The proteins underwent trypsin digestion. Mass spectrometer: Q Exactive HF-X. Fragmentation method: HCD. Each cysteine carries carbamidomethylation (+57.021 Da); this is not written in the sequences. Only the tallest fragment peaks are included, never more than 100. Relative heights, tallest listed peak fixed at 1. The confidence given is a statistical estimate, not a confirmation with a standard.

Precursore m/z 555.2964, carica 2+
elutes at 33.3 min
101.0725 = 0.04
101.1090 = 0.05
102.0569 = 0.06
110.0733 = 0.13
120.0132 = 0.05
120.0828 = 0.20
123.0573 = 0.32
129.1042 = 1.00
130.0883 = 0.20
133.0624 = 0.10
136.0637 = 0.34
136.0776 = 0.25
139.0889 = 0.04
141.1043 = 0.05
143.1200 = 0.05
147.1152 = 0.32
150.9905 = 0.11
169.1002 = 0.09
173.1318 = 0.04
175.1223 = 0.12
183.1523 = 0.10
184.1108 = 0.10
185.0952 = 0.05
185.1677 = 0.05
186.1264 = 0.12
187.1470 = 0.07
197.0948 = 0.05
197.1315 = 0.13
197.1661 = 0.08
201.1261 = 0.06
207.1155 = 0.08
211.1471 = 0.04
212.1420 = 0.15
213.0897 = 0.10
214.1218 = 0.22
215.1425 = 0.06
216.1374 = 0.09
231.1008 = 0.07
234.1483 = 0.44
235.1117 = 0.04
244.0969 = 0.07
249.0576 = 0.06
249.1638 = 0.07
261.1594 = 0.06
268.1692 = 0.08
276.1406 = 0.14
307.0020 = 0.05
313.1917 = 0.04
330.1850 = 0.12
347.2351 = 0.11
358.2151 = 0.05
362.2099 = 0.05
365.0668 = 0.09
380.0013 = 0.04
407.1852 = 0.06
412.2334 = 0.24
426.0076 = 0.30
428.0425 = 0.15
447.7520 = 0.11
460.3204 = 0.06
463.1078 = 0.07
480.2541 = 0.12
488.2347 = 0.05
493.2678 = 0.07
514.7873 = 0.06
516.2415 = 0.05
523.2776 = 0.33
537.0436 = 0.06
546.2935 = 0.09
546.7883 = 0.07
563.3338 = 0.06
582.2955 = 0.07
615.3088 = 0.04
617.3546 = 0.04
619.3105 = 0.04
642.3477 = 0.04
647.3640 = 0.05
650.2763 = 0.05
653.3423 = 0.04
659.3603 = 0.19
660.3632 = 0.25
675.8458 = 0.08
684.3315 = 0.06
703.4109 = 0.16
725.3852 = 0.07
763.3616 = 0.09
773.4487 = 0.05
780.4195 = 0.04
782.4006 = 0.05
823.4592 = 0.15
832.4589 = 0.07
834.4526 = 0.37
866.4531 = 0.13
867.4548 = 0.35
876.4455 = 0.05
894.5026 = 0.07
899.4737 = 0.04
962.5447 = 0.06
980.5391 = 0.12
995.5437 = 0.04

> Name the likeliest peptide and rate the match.
M(ox)KMNELLSK
Certainty: 0.99

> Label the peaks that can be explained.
[(101.1090, "immonium K"), (102.0569, "immonium E"), (129.1042, "y1-H2O"), (130.0883, "y1-NH3"), (147.1152, "y1"), (212.1420, "b2-CH4SO"), (216.1374, "y2-H2O"), (234.1483, "y2"), (276.1406, "b2"), (347.2351, "y3"), (407.1852, "b3"), (460.3204, "y4"), (546.2935, "p-H2O²⁺"), (546.7883, "p-NH3²⁺"), (650.2763, "b5"), (703.4109, "y6"), (763.3616, "b6"), (834.4526, "y7"), (876.4455, "b7"), (962.5447, "y8")]

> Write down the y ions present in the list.
y1, y2, y3, y4, y6, y7 and y8.